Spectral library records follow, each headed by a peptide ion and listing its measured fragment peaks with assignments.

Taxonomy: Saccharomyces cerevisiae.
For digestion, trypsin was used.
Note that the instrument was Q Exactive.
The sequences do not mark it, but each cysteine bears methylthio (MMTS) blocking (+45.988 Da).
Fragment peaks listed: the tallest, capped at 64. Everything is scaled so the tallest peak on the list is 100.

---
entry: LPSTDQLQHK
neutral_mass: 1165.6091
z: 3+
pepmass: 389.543
data:
  84.045: 8  # imm(Q-NH3)
  84.081: 16  # imm(K-NH3)
  86.097: 88  # imm(L/I)
  97.485: 2
  101.071: 7  # imm(Q)
  102.055: 2
  103.086: 4
  110.071: 6  # imm(H)
  112.087: 2
  115.051: 1
  116.070: 2
  117.066: 2
  120.080: 13
  129.066: 2
  129.102: 17  # y1-H2O
  130.086: 6  # y1-NH3
  136.075: 54
  136.085: 2
  143.081: 2
  147.112: 14  # y1
  157.097: 2
  158.092: 4
  171.075: 2
  175.118: 19
  177.101: 8
  185.092: 2
  189.086: 2
  197.129: 5
  201.122: 2
  205.097: 2
  215.138: 2
  216.098: 2
  240.135: 2
  246.122: 1
  249.158: 39
  266.160: 2  # y2-H2O
  271.177: 4
  274.186: 2
  276.156: 2
  277.154: 2
  284.171: 5  # y2
  288.202: 7
  345.223: 2
  351.850: 2  # y9+++
  371.246: 2
  372.188: 2
  372.232: 4
  395.203: 1  # y3-NH3
  401.167: 2  # internal-PSTD
  412.229: 2  # y3
  416.261: 2
  448.738: 5
  478.743: 2  # y8++
  486.268: 2
  503.291: 100
  527.267: 2  # y9++
  573.335: 5
  648.344: 9
  666.353: 45
  666.457: 2
  667.365: 2
  768.398: 2  # y6
  869.448: 2  # y7
  956.476: 5  # y8
Probability: 0.99

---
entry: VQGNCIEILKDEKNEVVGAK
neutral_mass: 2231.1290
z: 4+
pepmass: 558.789
data:
  155.044: 14
  169.133: 17
  172.071: 76  # internal-GN
  187.144: 79
  194.081: 33
  199.179: 16
  200.138: 16  # a2
  201.123: 15  # y2-NH3
  211.107: 53  # b2-NH3
  212.103: 13
  215.138: 86  # internal-IE-CO
  228.134: 86  # b2
  235.092: 38
  240.133: 14
  243.133: 61  # internal-IE
  244.166: 13
  275.171: 84  # y3
  277.116: 13
  283.104: 52
  294.144: 37
  298.176: 19
  311.172: 18
  316.186: 14
  321.068: 55  # internal-GNC
  344.181: 15
  374.238: 65  # y4
  389.131: 40
  404.104: 41
  411.260: 14
  427.216: 36
  432.098: 39
  473.306: 51  # y5
  478.263: 33  # y9-H2O++
  494.295: 37
  500.161: 19
  545.185: 13
  602.350: 30  # y6
  607.377: 15
  608.827: 38  # y11++
  620.301: 12  # b16+++
  665.371: 57  # y12++
  666.358: 14
  669.335: 38
  678.418: 45
  706.023: 13
  716.387: 77  # y7
  721.911: 19  # y13++
  722.413: 33  # y13++ isotope
  768.403: 18
  777.430: 35  # y14-H2O++
  777.927: 45  # y14-NH3++
  786.436: 100  # y14++
  789.456: 56
  806.477: 79
  809.399: 34
  815.390: 12
  842.974: 48  # y15++
  844.481: 36  # y8
  905.538: 13
  917.473: 38  # y16++
  973.526: 33  # y9
  1088.552: 80  # y10
  1199.627: 13  # y11-NH3
  1216.649: 47  # y11
Probability: 0.99

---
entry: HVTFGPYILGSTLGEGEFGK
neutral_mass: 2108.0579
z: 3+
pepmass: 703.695
data:
  147.112: 21  # y1
  157.134: 18
  171.112: 15  # internal-LG
  175.119: 25
  197.127: 14  # internal-TL-H2O
  199.180: 16  # internal-IL-CO
  201.122: 14  # internal-VT
  211.144: 12
  215.139: 41  # internal-TL
  221.128: 17
  227.174: 12  # internal-IL
  231.547: 12
  237.134: 14  # b2
  243.134: 94
  351.202: 18  # y3
  389.243: 12
  476.223: 15
  514.781: 14  # b9++
  537.266: 20  # y5
  542.269: 53  # b5
  567.197: 12
  603.356: 14
  680.283: 13
  698.266: 13
  713.415: 14
  723.333: 76  # y7
  762.259: 16
  774.397: 14  # a7
  793.367: 22
  802.388: 100  # b7
  836.405: 19  # y8
  883.522: 20
  906.458: 19
  915.475: 79  # b8
  916.494: 15
  1032.546: 17
  1051.606: 64
  1081.510: 49  # y11
  1116.595: 20
Probability: 0.99

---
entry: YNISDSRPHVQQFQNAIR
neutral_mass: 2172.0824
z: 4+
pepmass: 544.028
data:
  155.118: 13
  173.092: 41
  175.119: 58  # y1
  183.112: 13
  186.088: 7  # internal-NA
  199.180: 20
  200.139: 70  # internal-NI-CO
  228.134: 22  # internal-NI
  232.140: 21
  233.092: 53
  235.118: 9  # internal-PH
  261.087: 25  # b2-NH3
  262.118: 18
  278.113: 78  # b2
  288.203: 32  # y2
  294.180: 25
  346.175: 8
  359.239: 35  # y3
  371.200: 14
  391.236: 35
  405.213: 8
  417.220: 8
  446.202: 7  # internal-SDSR
  456.256: 8  # y4-NH3
  458.218: 18  # b8-H2O++
  473.283: 100  # y4
  476.210: 8
  478.249: 13  # internal-SRPH
  484.711: 22
  493.740: 14
  521.942: 14
  525.205: 14
  528.290: 18
  584.315: 34  # y5-NH3
  589.293: 15
  595.280: 16
  601.342: 64  # y5
  604.738: 8
  631.817: 8
  643.319: 7
  673.319: 14
  680.314: 15
  704.835: 17  # b12-NH3++
  705.356: 8
  713.354: 15  # b12++
  717.351: 19
  748.406: 35  # y6
  750.301: 16
  759.303: 33
  779.377: 13
  782.411: 8  # y13-NH3++
  790.924: 27  # y13++
  791.422: 34  # y13++ isotope
  848.439: 15  # y14++
  858.422: 16
  859.438: 17  # y7-NH3
  861.386: 16
  876.474: 32  # y7
  883.441: 15  # y15-NH3++
  891.950: 54  # y15++
  907.437: 9
  915.433: 96  # b8-H2O
  987.497: 9  # y8-NH3
  1004.526: 19  # y8
Probability: 0.99